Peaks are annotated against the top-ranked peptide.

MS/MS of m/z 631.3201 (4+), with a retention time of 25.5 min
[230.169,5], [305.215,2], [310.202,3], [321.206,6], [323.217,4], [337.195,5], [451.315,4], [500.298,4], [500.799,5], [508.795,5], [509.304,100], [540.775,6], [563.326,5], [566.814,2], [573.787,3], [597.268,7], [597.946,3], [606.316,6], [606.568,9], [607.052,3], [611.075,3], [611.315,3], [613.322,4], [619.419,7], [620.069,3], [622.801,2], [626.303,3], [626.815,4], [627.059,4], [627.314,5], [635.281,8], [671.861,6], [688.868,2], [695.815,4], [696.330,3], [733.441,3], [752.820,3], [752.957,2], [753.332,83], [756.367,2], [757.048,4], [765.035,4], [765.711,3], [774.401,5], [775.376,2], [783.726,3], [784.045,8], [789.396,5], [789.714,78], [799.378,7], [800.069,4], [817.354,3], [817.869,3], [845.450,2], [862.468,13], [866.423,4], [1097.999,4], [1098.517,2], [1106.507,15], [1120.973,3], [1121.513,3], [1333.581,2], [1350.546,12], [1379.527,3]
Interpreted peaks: 310.202 = y3^2; 451.315 = y1; 500.799 = y6-NH3^2; 509.304 = y6^2; 566.814 = y7^2; 573.787 = b7^2; 597.268 = b12^3; 619.419 = y3; 626.815 = precursor-H2O^4; 627.059 = precursor-NH3^4; 627.314 = precursor-NH3^4 isotope; 635.281 = b13^3; 688.868 = y9^2; 695.815 = b9^2; 733.441 = y4; 753.332 = b10^2; 774.401 = b4-NH3; 817.354 = b11^2; 866.423 = y12^2
Proposed sequence: (tmtpro)-SRENPEEDEDQRNPAK(tmtpro)
Estimated probability: 99%
Modified residues: a TMTpro tag on the N-terminus and a TMTpro tag on K16; Elemental formula: C91[13C]14H170N28[15N]4O39; Monoisotopic mass: 2521.2654 Da; Precursor mass error: -5.6 ppm; Cleavages seen: 8 of 15; Observed mass: 2521.251 Da

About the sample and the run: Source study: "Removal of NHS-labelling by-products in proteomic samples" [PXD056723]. The study's record names Homo sapiens and Bos taurus. Sample details: strain: Expi293; material: cell line tryptic peptides; treatment: Tris quench. The enzyme used for digestion was trypsin. Acquisition: HCD on Orbitrap Ascend.